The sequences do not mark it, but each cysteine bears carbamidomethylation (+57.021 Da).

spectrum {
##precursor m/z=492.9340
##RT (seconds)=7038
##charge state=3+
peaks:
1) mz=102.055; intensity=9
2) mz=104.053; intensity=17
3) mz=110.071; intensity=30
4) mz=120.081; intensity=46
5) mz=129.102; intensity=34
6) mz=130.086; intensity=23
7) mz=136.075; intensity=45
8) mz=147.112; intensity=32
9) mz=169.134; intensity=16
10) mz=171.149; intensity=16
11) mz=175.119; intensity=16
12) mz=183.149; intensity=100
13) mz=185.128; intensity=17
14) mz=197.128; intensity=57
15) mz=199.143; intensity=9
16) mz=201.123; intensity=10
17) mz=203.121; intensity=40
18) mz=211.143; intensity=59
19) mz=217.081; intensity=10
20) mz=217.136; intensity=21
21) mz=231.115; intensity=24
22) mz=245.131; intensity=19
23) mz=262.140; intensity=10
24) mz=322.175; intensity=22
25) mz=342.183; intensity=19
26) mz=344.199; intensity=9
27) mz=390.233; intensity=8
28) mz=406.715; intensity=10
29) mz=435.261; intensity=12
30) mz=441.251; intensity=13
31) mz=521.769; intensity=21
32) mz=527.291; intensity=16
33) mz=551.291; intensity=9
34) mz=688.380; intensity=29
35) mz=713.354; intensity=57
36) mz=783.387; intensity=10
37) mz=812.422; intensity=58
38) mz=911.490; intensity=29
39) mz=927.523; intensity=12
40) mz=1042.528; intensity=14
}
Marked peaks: Imm-E (102.055); Imm-M (104.053); Imm-H (110.071); y1-H2O (129.102); y1-NH3 (130.086); y1 (147.112); internal-VV-CO (171.149); internal-LP-CO (183.149); a2 (197.128); internal-VV (199.143); internal-MV-CO (203.121); internal-LP (211.143); internal-LM-CO (217.136); internal-MV (231.115); internal-LM (245.131); y2 (262.140); b3 (322.175); internal-PLM (342.183); internal-LMV (344.199); y3 (390.233); y7++ (406.715); b4 (435.261); internal-PLMV (441.251); y9++ (521.769); y4 (527.291); y6 (713.354); y7 (812.422); y8 (911.490); y9 (1042.528)
Top hit: (-17.03)-QLPLMVVGEHKDK [near certain]
PTMs: cyclisation to pyroglutamate on the N-terminus
Calculated monoisotopic mass: 1475.7806 Da
Precursor error: -0.3 ppm
Bond coverage: 9 of 12
From protein: WD repeat-containing protein 47 (Wdr47, Q8CGF6)
Species: Mus musculus
Stretches of unproven order: Q1-P3, G8-E9

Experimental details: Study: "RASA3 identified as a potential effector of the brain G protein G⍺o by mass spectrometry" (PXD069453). The sample is from Mus musculus. Recorded for this sample: material: whole brain lysate immunoprecipitate; treatment: anti-Gαo IP, GDP; dose: 100 µM nucleotide; extract: gel plug in-gel tryptic digest. Digested with trypsin. Mass spectrometer: Q Exactive Plus.